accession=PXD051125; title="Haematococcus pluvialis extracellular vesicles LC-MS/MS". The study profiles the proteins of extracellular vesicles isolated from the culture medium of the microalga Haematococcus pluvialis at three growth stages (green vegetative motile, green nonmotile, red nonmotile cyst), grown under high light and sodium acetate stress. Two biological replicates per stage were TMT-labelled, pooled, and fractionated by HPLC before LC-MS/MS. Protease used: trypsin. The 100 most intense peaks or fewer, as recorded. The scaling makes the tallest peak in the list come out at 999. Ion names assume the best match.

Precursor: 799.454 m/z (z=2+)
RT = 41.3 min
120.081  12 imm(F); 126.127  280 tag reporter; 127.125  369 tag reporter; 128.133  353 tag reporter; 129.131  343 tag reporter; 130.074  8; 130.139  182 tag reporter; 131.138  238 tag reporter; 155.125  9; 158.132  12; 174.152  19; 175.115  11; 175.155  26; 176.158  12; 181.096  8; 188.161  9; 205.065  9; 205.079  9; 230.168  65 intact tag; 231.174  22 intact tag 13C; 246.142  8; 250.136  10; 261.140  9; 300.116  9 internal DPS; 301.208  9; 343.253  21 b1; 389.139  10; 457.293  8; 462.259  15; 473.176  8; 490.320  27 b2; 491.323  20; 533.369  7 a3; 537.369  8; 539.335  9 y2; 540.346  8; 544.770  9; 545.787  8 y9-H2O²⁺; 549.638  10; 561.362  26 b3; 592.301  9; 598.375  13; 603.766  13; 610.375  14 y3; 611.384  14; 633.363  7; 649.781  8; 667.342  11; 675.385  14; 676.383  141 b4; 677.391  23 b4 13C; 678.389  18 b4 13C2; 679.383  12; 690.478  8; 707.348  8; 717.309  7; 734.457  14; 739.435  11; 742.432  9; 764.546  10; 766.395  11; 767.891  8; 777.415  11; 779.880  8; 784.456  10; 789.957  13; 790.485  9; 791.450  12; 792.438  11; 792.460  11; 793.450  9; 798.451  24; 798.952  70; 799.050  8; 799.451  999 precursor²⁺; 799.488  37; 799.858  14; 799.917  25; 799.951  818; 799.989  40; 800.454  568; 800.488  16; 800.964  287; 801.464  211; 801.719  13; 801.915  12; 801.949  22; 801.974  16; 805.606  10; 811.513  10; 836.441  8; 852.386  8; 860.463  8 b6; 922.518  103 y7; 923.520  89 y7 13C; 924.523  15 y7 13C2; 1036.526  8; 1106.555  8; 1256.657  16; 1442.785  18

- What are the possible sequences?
  - (tmt)-LFADPSGAAYK(tmt) 0.99

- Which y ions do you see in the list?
  y2, y3 and y7.

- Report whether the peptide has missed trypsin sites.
  None present.